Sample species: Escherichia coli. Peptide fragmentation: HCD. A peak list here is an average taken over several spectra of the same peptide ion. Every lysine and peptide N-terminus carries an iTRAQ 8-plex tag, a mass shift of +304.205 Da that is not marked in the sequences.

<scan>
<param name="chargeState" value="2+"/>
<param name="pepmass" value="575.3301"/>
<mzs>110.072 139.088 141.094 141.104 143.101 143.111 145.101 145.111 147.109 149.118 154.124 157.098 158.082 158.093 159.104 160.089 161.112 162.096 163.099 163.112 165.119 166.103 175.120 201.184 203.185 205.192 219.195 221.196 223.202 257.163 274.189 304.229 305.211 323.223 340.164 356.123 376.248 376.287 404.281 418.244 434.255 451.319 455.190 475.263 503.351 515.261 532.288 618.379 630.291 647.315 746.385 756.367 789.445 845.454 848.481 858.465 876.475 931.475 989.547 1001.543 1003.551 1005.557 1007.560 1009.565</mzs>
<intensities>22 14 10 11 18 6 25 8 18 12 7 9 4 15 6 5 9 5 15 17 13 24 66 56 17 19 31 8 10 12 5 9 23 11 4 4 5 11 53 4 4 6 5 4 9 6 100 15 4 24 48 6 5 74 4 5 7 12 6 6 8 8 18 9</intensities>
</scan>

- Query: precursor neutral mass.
  Take the m/z, subtract 1.00728, multiply what remains by 2, and you get 1148.646 Da.

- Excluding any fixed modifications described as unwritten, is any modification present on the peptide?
  No, none to report.

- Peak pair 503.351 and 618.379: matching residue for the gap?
  A gap of 115.028 fits aspartate (D), residue mass 115.027.

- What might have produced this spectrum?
  1. VVDGGGSVR, probability 99%

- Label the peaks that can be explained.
  y1-NH3: 158.093
y1: 175.120
y2-NH3: 257.163
y2: 274.189
tag ion: 305.211
a1: 376.287
b1: 404.281
y4: 418.244
y5: 475.263
b2: 503.351
y6-NH3: 515.261
y6: 532.288
b3: 618.379
y7-NH3: 630.291
y7: 647.315
y8: 746.385
b6: 789.445
a7: 848.481
b7-H2O: 858.465
b7: 876.475